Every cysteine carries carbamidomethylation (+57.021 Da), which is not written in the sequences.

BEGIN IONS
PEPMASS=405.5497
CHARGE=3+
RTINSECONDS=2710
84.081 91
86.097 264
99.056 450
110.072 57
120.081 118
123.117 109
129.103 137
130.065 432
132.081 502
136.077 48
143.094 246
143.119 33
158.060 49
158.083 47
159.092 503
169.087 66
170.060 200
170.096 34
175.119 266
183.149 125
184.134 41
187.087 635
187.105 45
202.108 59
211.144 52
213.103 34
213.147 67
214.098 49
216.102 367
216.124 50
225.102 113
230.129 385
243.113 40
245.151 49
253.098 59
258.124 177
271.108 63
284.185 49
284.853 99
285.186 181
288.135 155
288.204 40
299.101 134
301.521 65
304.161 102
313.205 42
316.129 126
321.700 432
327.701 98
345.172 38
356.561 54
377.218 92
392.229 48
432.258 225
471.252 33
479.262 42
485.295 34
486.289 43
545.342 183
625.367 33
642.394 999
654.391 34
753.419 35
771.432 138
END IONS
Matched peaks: y1+ = 175.12, y2+ = 304.16, y3+ = 432.26, y4+ = 545.34, y5+ = 642.39, y5++ = 321.70, y6+ = 771.43, y7++ = 479.26, b2+ = 258.12, y5-NH3+ = 625.37, y6-H2O+ = 753.42, y6-H2O++ = 377.22, a2+ = 230.13, PL-CO internal = 183.15, PL internal = 211.14, WE-CO internal = 288.14, WE internal = 316.13, Imm-K-NH3 = 84.08, Imm-L/I = 86.10, Imm-W = 159.09
Suggested sequence: AWWEPLKER [0.99]
Mods: none; Elemental formula: C58H83N15O14; Theoretical neutral mass: 1213.6244 Da; Mass error: +2.4 ppm; Cleavages seen: 7 of 8; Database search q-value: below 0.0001; Protein match: dTDP-glucose 4,6-dehydratase (rfbB, A0ABY6I541); Organism: Streptomyces peucetius; Neutral mass: 1213.627 Da; Order taken from the database: A1-W2

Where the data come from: Species: Streptomyces peucetius subsp. caesius. Digestion protease: trypsin. Spectra were recorded on Q Exactive HF using HCD fragmentation.